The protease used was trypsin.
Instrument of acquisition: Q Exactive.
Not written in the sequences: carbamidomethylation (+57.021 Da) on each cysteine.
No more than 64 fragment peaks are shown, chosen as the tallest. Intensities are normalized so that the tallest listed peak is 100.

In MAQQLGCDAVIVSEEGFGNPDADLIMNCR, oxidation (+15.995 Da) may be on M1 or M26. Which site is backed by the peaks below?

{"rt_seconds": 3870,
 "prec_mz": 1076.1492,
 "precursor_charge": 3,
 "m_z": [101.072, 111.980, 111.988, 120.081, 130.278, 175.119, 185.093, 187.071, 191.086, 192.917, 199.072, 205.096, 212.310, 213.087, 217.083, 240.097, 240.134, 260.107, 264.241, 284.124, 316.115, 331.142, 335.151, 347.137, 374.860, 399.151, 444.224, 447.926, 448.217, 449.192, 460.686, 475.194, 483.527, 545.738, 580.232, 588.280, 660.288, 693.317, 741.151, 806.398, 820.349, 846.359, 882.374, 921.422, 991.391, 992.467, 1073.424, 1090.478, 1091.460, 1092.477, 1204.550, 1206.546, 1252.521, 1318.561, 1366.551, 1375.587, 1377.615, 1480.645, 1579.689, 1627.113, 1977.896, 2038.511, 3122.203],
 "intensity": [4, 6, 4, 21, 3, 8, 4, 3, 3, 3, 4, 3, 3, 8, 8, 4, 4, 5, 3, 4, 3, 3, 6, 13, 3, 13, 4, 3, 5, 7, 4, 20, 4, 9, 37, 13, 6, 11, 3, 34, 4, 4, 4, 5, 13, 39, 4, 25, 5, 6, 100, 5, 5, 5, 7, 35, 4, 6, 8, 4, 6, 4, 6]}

Putting the modification on M1 matches y4 at 580.232, y8 at 992.467 and y10 at 1204.550; putting it on M26 does not. Position of the modification: M1. Written out: M(+15.99)AQQLGCDAVIVSEEGFGNPDADLIMNCR.

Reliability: near certain, 99%
Assignments: 1204.55: y10, 992.47: y8, 580.23: y4, 1375.59: y12, 806.40: y6, 1090.48: b10, 120.08: Imm-F, 475.19: b4, 588.28: b5, 347.14: b3, 991.39: b9, 399.15: int(PDAD), 693.32: y5, 545.74: y9-NH3 2+, 217.08: int(SE), 175.12: y1, 1579.69: y14, 213.09: int(PD), 449.19: y3, 335.15: y2, 921.42: y7, 101.07: Imm-Q, 1073.42: b10-NH3, 846.36: y15-NH3 2+, 284.12: int(PDA), 185.09: int(PD-CO), 199.07: int(SE-H2O), 191.09: a2, 331.14: int(LGC), 187.07: int(DA), 316.12: int(EEG), 205.10: int(GF)